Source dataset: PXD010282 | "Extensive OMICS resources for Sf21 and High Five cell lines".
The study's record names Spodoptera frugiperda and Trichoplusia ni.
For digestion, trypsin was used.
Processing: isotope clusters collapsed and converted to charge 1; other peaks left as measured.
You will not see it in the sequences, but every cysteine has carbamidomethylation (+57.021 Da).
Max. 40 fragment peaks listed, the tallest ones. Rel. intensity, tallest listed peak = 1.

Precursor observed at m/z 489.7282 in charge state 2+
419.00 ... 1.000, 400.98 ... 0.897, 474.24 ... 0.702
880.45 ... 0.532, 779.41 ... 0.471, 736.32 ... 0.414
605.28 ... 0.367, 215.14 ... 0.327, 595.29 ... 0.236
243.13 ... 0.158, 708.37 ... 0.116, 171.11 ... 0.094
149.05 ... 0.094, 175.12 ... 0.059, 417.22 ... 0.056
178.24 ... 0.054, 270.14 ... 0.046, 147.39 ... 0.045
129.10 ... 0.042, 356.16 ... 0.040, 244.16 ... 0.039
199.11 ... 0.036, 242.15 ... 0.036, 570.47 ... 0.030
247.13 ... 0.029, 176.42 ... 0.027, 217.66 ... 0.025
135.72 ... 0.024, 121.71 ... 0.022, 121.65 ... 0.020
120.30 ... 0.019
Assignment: EIMMGGGAGR (confidence 0.99)
PTMs: none; Elemental formula: C38H67N13O13S2; Calculated monoisotopic mass: 977.4423 Da; Explained intensity: 35%; Backbone bonds with an ion: 5 of 9; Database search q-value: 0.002; Source protein: Transcriptional regulator ATRX homolog isoform X1 (LOC113495805, A0A7E5VQI4); Location: 1992-2001; Species: Trichoplusia ni; Precursor neutral mass: 977.442 Da
Assignments: 175.12 [y1], 417.22 [y5], 474.24 [y6], 605.28 [y7], 736.32 [y8], 243.13 [b2], 356.16 [b3-H2O], 215.14 [a2]